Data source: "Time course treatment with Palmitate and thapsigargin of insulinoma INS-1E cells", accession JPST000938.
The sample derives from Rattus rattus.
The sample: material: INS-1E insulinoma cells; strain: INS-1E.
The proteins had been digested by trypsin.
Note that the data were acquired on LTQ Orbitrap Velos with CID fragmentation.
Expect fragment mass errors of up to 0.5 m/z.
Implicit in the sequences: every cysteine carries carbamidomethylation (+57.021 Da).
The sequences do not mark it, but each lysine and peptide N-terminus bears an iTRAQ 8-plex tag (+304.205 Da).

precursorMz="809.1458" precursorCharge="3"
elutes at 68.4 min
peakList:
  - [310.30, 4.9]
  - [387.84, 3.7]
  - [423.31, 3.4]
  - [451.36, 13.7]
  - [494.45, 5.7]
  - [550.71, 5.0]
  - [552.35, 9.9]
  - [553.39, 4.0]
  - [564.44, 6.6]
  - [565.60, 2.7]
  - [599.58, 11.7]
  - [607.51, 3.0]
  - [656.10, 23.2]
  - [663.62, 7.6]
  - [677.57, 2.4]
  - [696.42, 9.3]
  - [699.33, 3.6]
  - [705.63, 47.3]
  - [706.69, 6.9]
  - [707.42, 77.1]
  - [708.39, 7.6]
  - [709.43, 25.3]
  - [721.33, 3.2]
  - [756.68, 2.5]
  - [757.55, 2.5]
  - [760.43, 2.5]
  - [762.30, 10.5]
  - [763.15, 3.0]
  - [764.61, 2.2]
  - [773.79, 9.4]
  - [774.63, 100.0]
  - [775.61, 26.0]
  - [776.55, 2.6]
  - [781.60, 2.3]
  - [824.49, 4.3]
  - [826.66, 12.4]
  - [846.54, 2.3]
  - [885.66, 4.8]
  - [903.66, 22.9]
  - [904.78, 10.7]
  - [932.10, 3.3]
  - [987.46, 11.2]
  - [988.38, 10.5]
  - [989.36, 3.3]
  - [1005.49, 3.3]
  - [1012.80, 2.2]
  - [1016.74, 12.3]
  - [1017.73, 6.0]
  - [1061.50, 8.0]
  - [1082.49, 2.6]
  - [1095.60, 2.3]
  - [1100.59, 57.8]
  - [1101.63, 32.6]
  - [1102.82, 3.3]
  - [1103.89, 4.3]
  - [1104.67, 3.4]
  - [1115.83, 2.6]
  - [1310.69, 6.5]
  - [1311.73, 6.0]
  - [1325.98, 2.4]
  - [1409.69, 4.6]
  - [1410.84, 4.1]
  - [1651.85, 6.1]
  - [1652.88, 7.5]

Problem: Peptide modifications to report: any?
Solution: The answer is no.

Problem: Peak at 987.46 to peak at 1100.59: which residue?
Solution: Measured gap 113.13 versus residue mass 113.08: a match to leucine or isoleucine (L/I).

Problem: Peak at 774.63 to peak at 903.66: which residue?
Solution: Observed 129.03, residue mass 129.04, matched to glutamate (E).

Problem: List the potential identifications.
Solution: DFEQYLPLVIEPLIK
Certainty: high

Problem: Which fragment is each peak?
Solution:
* 387.84 = y4(2+)
* 451.36 = y1
* 564.44 = y2
* 565.60 = y2+i
* 599.58 = b7(2+)
* 656.10 = b8(2+)
* 663.62 = y9(2+)
* 677.57 = y3
* 696.42 = b3
* 705.63 = b9(2+)
* 756.68 = y4-18
* 757.55 = y4-17
* 762.30 = b10(2+)
* 774.63 = y4
* 775.61 = y4+i
* 824.49 = b4
* 826.66 = b11(2+)
* 885.66 = y5-18
* 903.66 = y5
* 904.78 = y5+i
* 987.46 = b5
* 1016.74 = y6
* 1017.73 = y6+i
* 1100.59 = b6
* 1101.63 = b6+i
* 1115.83 = y7
* 1310.69 = b8
* 1311.73 = b8+i
* 1325.98 = y9
* 1409.69 = b9
* 1410.84 = b9+i
* 1651.85 = b11
* 1652.88 = b11+i

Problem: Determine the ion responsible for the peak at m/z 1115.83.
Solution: The peak at m/z 1115.83 is assigned to y7, which represents the last 7 residues (VIEPLIK), charge 1+.

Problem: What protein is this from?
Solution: Ran-binding protein 6 (Ranbp6, D4A634, Rattus norvegicus), residues 626 to 640.

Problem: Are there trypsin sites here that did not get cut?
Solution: No, none.

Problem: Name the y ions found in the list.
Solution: y1, y2, y3, y4, y5, y6, y7 and y9.